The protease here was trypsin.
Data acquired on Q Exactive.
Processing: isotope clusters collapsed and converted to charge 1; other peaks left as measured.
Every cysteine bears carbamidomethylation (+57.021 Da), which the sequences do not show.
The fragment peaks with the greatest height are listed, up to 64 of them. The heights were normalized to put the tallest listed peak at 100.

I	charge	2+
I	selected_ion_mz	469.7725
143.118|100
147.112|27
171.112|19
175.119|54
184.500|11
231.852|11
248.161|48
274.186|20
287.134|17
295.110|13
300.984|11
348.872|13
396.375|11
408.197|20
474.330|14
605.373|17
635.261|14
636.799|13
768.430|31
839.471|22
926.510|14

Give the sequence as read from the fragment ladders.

The precursor sits at m/z 469.7725 with charge 2+, so the neutral mass is 937.530 Da.

The y ions, taken from the C-terminus, build up from water plus a proton (19.018):
y1 147.112: +128.094 = K
y2 248.161: +101.049 = T
y4 474.330: +226.169 = a mass that would fit L/I + L/I
y5 605.373: +131.043 = M
y6 768.430: +163.057 = Y
y7 839.471: +71.041 = A
What is left from the last y ion to MH+: 99.07 = V

Reading, N- to C-terminus: VAYM[226.169 Da]TK (unresolved stretches are given as masses).

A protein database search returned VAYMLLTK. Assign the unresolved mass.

226.169 = LL (calculated 226.168)
Total: 937.531 Da calculated, 937.530 Da from the precursor.

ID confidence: 0.99
Assignments: y1 147.112; y2 248.161; y4 474.330; y5 605.373; y6 768.430; y7 839.471; b2 171.112; a2 143.118; internal YM 295.110; internal YML 408.197